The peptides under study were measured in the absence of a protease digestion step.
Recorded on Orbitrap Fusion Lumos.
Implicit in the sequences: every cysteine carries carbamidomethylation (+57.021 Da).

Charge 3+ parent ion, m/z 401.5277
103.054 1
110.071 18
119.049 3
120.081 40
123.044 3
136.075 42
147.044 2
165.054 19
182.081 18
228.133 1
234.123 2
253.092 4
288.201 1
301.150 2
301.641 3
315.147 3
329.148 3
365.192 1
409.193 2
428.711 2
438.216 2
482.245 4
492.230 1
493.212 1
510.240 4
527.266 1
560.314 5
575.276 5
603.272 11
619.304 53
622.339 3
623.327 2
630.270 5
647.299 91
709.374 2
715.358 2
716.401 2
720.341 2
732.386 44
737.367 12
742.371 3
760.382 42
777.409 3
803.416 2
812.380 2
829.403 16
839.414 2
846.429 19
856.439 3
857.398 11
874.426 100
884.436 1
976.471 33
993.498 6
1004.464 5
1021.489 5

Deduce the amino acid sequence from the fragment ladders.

For the precursor at m/z 401.5277 in charge state 3+, the neutral mass is 1201.561 Da.

b series, read from the N-terminus, starting from a proton (1.007):
b2 253.092: +252.085 = possibly D + H
b3 409.193: +156.101 = R
b4 510.240: +101.047 = T
b5 647.299: +137.059 = H
b6 760.382: +113.083 = L/I
b7 874.426: +114.044 = N
b8 1021.489: +147.063 = F
Last b ion to MH+ minus water: 163.07 = Y

Combined: [252.085 Da]RTHLNFY. These steps give only the mass of each gap. Leu and Ile weigh the same, so both are written L.

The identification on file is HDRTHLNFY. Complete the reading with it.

- HD: calculated 252.086, observed 252.085
Whole peptide: calculated 1201.563 Da, measured 1201.561.

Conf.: 99%
Peak labels: 110.071 Imm-H, 120.081 Imm-F, 136.075 Imm-Y, 182.081 y1, 228.133 LN internal, 253.092 b2, 315.147 b5-H2O^2, 329.148 y2, 365.192 HLN internal, 409.193 b3, 428.711 b7-H2O^2, 482.245 a4, 492.230 b4-H2O, 493.212 b4-NH3, 510.240 b4, 619.304 a5, 630.270 b5-NH3, 647.299 b5, 732.386 a6, 742.371 b6-H2O, 760.382 b6, 846.429 a7, 857.398 b7-NH3, 874.426 b7, 993.498 a8, 1004.464 b8-NH3, 1021.489 b8